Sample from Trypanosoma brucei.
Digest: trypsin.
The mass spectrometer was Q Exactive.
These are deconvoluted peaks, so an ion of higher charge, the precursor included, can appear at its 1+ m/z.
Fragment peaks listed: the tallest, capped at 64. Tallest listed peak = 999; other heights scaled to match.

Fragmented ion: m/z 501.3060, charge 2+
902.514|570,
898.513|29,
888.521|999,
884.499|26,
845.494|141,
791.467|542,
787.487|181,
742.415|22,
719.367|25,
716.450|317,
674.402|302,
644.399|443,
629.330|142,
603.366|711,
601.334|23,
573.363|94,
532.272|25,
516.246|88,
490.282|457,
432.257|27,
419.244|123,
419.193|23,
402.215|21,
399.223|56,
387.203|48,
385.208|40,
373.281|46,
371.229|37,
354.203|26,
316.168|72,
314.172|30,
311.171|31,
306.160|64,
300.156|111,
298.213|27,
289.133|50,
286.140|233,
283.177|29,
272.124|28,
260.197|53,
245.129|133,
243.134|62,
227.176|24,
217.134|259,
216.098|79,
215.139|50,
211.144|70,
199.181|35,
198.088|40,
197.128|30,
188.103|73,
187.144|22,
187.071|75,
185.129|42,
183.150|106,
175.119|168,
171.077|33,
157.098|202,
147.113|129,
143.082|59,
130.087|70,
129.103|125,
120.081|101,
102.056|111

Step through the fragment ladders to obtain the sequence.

The precursor's neutral mass is 1000.597 Da, given m/z 501.3060 and charge 2+.

For the y series, read from the C-terminus and start from water plus a proton (19.018):
y1 147.113: +128.095 = K
y2 260.197: +113.084 = L/I
y3 373.281: +113.084 = L/I
y5 573.363: +200.082 = maybe A + E; order not shown
y6 644.399: +71.036 = A
y7 791.467: +147.068 = F
y8 888.521: +97.054 = P
From: last y ion; to: whole peptide (MH+); difference: 113.08 = L/I

Reading from the N-terminal end, the b series starts at a proton (1.007):
b2 211.144: +210.137 = maybe L/I + P; order not shown
b 629.330: +418.186 = an unresolved gap
b 742.415: +113.085 = L/I
Final b -> MH+ less water: 241.18 = maybe K + L/I; order not shown

Sequence with mass gaps: LPFA[gap 200.082]LLK. Read L as L or I.

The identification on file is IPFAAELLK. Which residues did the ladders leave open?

Gap 200.082 -> AE (200.080)
Total: 1000.596 Da calculated, 1000.597 Da from the precursor.

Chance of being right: 99%
Identified fragments: 102.056: immonium E, 120.081: immonium F, 129.103: y1-H2O, 130.087: y1-NH3, 147.113: y1, 183.150: a2, 211.144: b2, 260.197: y2, 272.124: int. AAE, 314.172: int. AEL, 316.168: int. PFA, 373.281: y3, 385.208: int. AAEL, 387.203: int. PFAA, 419.193: int. FAAE, 516.246: int. PFAAE, 573.363: y5, 601.334: a6, 629.330: b6, 644.399: y6, 742.415: b7, 791.467: y7, 888.521: y8